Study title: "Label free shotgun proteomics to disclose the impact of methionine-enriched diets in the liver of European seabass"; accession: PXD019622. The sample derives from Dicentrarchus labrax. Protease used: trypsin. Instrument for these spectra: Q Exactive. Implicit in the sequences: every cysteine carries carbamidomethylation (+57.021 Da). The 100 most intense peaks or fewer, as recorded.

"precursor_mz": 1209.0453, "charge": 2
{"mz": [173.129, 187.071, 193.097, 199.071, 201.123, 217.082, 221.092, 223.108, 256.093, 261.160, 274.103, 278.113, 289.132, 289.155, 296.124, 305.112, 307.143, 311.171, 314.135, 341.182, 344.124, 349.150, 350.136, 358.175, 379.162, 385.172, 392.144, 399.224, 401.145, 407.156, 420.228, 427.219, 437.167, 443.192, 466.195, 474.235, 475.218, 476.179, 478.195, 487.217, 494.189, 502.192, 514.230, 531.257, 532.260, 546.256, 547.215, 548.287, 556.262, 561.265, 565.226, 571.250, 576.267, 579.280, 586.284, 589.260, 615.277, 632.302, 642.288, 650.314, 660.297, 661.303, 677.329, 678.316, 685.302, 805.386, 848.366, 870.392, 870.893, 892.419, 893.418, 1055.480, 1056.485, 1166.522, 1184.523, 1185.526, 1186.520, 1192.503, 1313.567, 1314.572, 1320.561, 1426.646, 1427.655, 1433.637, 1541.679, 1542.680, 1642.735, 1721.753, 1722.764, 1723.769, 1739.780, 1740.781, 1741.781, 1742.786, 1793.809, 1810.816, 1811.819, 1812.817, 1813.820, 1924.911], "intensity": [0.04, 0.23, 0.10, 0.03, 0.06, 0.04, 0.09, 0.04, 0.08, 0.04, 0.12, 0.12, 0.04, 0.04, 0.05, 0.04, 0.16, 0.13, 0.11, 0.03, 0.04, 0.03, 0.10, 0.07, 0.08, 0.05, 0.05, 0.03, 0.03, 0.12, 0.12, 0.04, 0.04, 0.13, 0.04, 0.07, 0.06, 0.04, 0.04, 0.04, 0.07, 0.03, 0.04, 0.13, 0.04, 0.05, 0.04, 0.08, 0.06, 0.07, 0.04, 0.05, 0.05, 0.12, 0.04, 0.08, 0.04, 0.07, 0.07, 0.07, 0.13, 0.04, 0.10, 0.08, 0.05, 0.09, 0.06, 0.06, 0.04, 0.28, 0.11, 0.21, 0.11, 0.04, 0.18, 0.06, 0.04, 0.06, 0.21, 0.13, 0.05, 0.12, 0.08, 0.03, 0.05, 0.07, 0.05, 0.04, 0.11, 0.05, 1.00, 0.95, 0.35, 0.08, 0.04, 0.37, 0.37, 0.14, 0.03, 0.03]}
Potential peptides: {"GYGESIAPTDIEEYSQEQLCK": "almost certain, 99%"}
Monoisotopic mass: 2416.0740 Da
Mass error: +0.8 ppm
Explained intensity: 78%
Backbone bonds with an ion: 18 of 20
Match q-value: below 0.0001
Protein match: AB hydrolase-1 domain-containing protein (ephx2, A0A8C4DTQ7)
Taxon: Dicentrarchus labrax
Matched peaks:
mz,ion
173.129,internal SI-CO
187.071,internal GE
193.097,a(2)
199.071,internal ES-H2O
201.123,internal SI
217.082,internal ES
221.092,b(2)
256.093,internal GES-H2O
274.103,internal GES
278.113,b(3)
289.132,y(2)-H2O
296.124,internal PTD-H2O
307.143,y(2)
314.135,internal PTD
350.136,internal YGE
379.162,a(4)
385.172,internal APTD
407.156,b(4)
420.228,y(3)
427.219,internal PTDI
437.167,internal YGES
466.195,a(5)
476.179,b(5)-H2O
494.189,b(5)
531.257,y(4)-NH3
532.260,y(4)-NH3 M+1
548.287,y(4)
556.262,internal PTDIE
589.260,b(6)-H2O
660.297,b(7)-H2O
661.303,b(7)-H2O M+1
677.329,y(5)
685.302,internal PTDIEE
805.386,y(6)
870.392,y(14) 2+
870.893,y(14) 2+ M+1
892.419,y(7)
893.418,y(7) M+1
1055.480,y(8)
1056.485,y(8) M+1
1166.522,y(9)-H2O
1184.523,y(9)
1185.526,y(9) M+1
1186.520,y(9) M+2
1313.567,y(10)
1314.572,y(10) M+1
1426.646,y(11)
1427.655,y(11) M+1
1541.679,y(12)
1542.680,y(12) M+1
1642.735,y(13)
1739.780,y(14)
1740.781,y(14) M+1
1741.781,y(14) M+2
1742.786,y(14) M+3
1810.816,y(15)
1811.819,y(15) M+1
1812.817,y(15) M+2
1813.820,y(15) M+3